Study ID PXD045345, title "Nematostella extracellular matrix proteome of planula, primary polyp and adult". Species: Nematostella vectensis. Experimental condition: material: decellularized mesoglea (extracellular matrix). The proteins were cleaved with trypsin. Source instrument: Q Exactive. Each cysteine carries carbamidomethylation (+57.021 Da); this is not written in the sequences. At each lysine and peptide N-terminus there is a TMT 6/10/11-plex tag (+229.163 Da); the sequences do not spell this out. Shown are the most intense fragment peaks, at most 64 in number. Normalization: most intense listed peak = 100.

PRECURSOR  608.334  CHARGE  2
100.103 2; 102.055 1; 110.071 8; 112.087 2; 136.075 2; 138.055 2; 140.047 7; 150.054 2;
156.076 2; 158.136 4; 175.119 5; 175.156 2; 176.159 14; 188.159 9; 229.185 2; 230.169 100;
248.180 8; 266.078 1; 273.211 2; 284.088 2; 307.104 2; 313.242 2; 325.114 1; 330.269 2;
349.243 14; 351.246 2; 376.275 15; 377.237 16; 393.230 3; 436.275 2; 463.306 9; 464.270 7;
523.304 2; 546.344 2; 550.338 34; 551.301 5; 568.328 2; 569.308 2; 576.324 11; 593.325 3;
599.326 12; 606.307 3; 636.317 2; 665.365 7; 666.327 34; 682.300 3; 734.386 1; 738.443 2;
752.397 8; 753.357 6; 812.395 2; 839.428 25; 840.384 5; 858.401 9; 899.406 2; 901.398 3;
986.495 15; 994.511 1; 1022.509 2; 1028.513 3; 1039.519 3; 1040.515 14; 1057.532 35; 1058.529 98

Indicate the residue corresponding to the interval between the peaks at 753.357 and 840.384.
A difference of 87.027 is observed; it matches serine (S), residue mass 87.032.

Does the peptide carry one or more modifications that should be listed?
No, there is none to report.

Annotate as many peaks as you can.
tag ion at 230.169; a1 at 349.243; y1 at 376.275; b1 at 377.237; a2 at 436.275; y2 at 463.306; b2 at 464.270; a3 at 523.304; y3 at 550.338; b3 at 551.301; prec-18^2+ at 599.326; y4 at 665.365; b4 at 666.327; y5-18 at 734.386; y5 at 752.397; b5 at 753.357; a6 at 812.395; y6 at 839.428; b6 at 840.384

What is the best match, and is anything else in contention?
FSSDSSK [0.99]

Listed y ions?
y1, y2, y3, y4, y5 and y6.

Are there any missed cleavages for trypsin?
Missed cleavages: none.

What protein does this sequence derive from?
CARD domain-containing protein (NEMVEDRAFT_v1g160179, A7RLM8), residues 615 to 621.

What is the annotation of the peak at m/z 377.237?
The m/z 377.237 peak is b1, meaning the first residue (F), charge 1+.